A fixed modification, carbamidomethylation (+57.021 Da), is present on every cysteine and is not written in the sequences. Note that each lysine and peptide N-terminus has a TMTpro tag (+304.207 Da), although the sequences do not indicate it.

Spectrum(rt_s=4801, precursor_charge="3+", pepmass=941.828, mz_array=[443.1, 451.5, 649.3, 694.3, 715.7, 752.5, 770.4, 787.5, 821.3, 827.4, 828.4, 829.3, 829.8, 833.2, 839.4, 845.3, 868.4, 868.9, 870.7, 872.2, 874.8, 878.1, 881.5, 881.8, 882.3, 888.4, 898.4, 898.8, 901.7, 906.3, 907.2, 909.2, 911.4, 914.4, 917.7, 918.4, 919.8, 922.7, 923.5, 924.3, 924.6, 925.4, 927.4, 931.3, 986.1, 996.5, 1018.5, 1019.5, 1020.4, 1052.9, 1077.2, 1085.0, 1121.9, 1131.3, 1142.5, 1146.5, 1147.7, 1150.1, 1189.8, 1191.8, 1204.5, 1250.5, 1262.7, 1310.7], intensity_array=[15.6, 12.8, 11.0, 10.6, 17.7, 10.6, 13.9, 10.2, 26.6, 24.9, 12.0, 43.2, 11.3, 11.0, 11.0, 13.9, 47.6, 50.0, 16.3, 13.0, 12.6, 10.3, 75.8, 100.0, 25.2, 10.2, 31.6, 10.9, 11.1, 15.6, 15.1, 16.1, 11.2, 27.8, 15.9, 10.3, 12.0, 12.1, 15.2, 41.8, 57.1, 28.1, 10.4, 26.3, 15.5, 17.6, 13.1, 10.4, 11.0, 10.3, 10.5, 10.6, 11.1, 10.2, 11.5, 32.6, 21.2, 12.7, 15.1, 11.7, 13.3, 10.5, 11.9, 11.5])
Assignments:
443.1 y5
770.4 y8 +VEV
839.4 y17^2+
1018.5 b7
1077.2 b18^2+
1146.5 y23^2+ or b8
1019.5 b7 iso1
Proposed peptide: DLSEGLVQPAAEDPEVVVEVGPGGR
Conf.: 60%
Runners-up: none
Precursor neutral mass: 2822.462 Da

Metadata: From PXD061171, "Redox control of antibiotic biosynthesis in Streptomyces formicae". The sample is from Streptomyces formicae. Experimental condition: material: whole-cell biomass; medium: SFM agar; time: 5 days growth. Proteins were proteolysed with trypsin. Setup: Orbitrap Eclipse, CID. The fragment scans are low resolution (about ±0.5 m/z).